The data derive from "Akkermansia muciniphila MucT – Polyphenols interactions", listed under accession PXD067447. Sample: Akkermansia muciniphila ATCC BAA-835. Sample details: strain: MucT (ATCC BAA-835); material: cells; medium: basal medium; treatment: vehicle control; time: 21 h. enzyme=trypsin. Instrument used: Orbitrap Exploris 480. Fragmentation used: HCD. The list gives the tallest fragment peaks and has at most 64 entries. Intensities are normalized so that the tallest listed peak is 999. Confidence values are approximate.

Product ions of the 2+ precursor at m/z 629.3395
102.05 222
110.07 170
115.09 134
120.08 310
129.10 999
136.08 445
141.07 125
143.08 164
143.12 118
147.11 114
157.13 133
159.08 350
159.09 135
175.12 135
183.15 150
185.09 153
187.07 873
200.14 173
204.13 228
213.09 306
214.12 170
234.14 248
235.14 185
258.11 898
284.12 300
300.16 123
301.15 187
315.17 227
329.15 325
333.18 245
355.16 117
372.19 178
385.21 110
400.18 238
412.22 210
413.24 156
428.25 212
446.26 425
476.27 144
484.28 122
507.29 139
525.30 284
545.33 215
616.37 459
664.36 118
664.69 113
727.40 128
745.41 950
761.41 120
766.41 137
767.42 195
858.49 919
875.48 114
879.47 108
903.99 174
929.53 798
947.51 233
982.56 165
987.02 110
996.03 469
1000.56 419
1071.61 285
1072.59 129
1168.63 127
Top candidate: GEAAAIEAVLEGK [99%]
PTMs: none
Formula: C54H92N14O20
Calculated monoisotopic mass: 1256.6612 Da
Share of listed intensity explained: 64%
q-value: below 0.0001
Protein match: Band 7 protein (Amuc_0578, B2UPD8)
Position in protein: 372-384
Order not fixed by the main ion series: G1-E2
Interpreted peaks: 102.05 is imm(E), 115.09 is int AA-28, 129.10 is y1-18, 143.08 is int AA, 147.11 is y1, 159.08 is a2, 187.07 is b2, 204.13 is y2, 214.12 is int AAA, 258.11 is b3, 300.16 is int EAV, 301.15 is a4, 315.17 is y3-18, 329.15 is b4, 333.18 is y3, 372.19 is a5, 385.21 is int AAIE, 400.18 is b5, 413.24 is int IEAV, 428.25 is y4-18, 446.26 is y4, 545.33 is y5, 616.37 is y6, 727.40 is y7-18, 745.41 is y7, 858.49 is y8, 929.53 is y9, 982.56 is y10-18, 1000.56 is y10, 1071.61 is y11